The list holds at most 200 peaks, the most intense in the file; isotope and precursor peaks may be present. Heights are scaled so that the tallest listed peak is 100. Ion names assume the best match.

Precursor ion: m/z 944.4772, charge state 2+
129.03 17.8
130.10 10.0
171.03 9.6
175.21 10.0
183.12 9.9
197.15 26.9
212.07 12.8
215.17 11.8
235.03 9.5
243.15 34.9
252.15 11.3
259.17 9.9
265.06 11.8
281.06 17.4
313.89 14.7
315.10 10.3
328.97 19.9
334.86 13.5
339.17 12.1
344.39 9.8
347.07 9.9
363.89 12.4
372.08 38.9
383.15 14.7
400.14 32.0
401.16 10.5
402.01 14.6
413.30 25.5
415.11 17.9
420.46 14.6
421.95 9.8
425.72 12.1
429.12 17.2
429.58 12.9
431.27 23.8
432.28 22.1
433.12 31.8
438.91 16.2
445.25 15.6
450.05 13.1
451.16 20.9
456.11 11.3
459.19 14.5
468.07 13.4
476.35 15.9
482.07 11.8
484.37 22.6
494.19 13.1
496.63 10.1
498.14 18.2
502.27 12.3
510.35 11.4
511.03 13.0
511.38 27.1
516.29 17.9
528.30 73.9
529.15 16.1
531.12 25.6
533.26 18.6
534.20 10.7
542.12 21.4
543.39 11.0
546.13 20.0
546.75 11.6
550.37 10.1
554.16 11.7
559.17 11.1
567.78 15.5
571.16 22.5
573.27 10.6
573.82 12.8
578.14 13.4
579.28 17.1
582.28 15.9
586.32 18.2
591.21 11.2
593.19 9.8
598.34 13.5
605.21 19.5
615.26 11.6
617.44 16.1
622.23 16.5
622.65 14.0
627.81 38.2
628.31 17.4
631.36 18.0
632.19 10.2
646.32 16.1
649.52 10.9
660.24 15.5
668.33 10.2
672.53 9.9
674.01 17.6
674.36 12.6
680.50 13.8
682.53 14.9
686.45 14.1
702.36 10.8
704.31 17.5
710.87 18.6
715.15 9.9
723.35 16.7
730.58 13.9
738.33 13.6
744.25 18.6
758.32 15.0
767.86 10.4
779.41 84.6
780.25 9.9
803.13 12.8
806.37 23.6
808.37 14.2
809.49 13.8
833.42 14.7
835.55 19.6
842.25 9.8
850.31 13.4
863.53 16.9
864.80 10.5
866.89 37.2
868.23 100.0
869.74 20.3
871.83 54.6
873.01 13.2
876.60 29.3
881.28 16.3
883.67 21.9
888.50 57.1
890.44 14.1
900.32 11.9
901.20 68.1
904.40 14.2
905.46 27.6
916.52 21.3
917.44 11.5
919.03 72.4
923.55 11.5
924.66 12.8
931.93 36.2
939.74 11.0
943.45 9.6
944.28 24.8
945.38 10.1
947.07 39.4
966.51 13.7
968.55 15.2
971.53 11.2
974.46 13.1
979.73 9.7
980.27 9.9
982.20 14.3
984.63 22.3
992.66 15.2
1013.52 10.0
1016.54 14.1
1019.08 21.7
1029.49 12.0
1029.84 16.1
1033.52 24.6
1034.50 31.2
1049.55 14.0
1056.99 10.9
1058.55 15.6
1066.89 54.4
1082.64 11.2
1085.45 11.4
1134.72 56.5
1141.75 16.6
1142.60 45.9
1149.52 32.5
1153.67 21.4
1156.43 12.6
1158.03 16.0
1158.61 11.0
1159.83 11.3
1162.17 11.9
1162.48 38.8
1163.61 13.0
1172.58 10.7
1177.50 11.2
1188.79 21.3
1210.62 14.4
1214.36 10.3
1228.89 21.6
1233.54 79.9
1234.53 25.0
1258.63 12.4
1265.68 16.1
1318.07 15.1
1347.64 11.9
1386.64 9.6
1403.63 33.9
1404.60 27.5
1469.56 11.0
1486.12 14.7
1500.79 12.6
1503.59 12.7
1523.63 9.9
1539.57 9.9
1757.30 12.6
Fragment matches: 175.21 y1 +R | 400.14 y3 +PQ | 528.30 y4 +Q | 806.37 y6 +YD | 905.46 y7 +V | 1033.52 y8 +Q | 1162.48 y9 +E | 1233.54 y10 +A | 1403.63 y12 +GL | 243.15 b2 +IE | 372.08 b3 +E | 383.15 y3-NH3 | 1386.64 y12-NH3 | 215.17 a2 | 401.16 y3 13C | 529.15 y4 13C | 1163.61 y9 13C | 1234.53 y10 13C | 1404.60 y12 13C
Candidates:
1) IEEIGLAEQVYDQPQR: 99%
Elemental formula: C82H130N22O29 | Error: +1.3 ppm | Intensity explained: 14% | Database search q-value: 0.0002 | Protein match: ABC transporter related (Tery_0199, Q119Y6) | Protein positions: 649-664 | Measured neutral mass: 1886.940 Da | Order taken from the database: I1-E2, G5-L6, Y11-D12, P14-Q15

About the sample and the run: The sample material stems from Trichodesmium erythraeum IMS101. The sample: strain: IMS101. Cleavage enzyme: trypsin. Run on Orbitrap Fusion. Fragments were measured at unit resolution, so match them within 0.5 m/z.